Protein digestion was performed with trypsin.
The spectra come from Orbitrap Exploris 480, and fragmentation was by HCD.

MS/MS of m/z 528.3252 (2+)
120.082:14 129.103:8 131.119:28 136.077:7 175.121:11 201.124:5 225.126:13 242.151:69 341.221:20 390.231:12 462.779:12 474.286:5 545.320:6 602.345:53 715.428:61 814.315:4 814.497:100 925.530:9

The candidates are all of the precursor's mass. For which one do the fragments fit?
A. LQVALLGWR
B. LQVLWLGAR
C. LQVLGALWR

C

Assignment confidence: near certain
Ions assigned:
mz,ion
175.121,y1
225.126,b2-NH3
242.151,b2
341.221,b3
474.286,y3
545.320,y4
602.345,y5
715.428,y6
814.497,y7
925.530,y8-NH3